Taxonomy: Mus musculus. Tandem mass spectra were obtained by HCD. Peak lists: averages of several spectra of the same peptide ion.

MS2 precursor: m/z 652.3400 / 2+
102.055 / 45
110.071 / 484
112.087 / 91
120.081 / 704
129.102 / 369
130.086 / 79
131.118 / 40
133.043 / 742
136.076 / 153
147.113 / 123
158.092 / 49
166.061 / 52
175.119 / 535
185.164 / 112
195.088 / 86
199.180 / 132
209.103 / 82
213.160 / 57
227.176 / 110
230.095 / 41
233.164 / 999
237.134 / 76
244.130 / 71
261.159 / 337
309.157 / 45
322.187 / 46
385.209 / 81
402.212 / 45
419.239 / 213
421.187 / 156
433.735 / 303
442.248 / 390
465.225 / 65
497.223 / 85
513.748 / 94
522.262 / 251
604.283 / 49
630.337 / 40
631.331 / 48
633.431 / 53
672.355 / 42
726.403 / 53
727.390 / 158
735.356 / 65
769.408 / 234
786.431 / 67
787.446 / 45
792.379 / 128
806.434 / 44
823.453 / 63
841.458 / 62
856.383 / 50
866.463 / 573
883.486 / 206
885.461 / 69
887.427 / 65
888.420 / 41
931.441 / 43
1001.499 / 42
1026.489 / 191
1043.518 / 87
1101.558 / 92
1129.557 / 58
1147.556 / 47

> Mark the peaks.
R-NH3 immonium 112.087, F immonium 120.081, C(cam) immonium 133.043, y(1)-NH3 158.092, y(1) 175.119, a(2) 233.164, b(2) 261.159, int PPN 309.157, y(2) 322.187, y(6)-NH3++ 385.209, y(3)-NH3 402.212, y(3) 419.239, b(3) 421.187, y(7)-NH3++ 433.735, y(7)++ 442.248, y(8)-NH3++ 513.748, y(8)++ 522.262, y(5)-NH3 672.355, y(6)-NH3 769.408, y(6) 786.431, y(6) M+1 787.446, y(7)-NH3 866.463, y(7) 883.486, y(8)-NH3 1026.489, y(8) 1043.518, a(9) 1101.558, b(9) 1129.557

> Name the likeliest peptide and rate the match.
FIC(cam)PPNRPFR
Match probability: 99%

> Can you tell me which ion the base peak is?
The peak at m/z 233.164 is a(2): the first 2 residues (FI), charge 1+, minus CO.